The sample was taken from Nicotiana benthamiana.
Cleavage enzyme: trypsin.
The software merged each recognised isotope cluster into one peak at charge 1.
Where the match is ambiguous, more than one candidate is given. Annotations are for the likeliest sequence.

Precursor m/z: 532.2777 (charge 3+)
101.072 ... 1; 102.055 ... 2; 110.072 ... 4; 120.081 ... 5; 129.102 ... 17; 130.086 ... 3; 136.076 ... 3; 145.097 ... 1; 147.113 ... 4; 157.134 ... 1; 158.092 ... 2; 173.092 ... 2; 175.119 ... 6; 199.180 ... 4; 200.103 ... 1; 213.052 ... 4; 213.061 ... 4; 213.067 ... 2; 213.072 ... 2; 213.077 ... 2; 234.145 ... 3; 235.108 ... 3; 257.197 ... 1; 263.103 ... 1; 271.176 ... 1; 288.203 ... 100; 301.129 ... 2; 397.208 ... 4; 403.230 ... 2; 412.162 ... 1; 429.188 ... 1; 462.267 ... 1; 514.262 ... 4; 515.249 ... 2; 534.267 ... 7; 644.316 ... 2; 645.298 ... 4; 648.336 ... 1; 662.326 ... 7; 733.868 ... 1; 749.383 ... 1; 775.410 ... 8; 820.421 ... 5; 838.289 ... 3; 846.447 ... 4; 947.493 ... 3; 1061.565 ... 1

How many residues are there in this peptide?
Number of residues: 13.

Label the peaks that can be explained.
[(101.072, "Imm-Q"), (102.055, "Imm-E"), (110.072, "Imm-H"), (120.081, "Imm-F"), (129.102, "b2^2"), (130.086, "y1-17"), (136.076, "Imm-Y"), (147.113, "y1"), (234.145, "y2"), (257.197, "b2"), (397.208, "y3"), (429.188, "QHY internal"), (534.267, "y4"), (644.316, "y5-18"), (645.298, "y5-17"), (648.336, "b5"), (662.326, "y5"), (733.868, "y12^2"), (749.383, "b6"), (775.410, "y6"), (820.421, "b7"), (846.447, "y7"), (947.493, "y8"), (1061.565, "b9")]

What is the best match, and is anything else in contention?
KKDFETAIQHYSK (prob. 99%)

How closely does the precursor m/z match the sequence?
That is an error of -2.4 ppm, since the calculated m/z is 532.2790.

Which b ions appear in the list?
b2, b5, b6, b7 and b9.

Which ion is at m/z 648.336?
m/z 648.336 is identified as b5, representing the first 5 residues (KKDFE), charge 1+.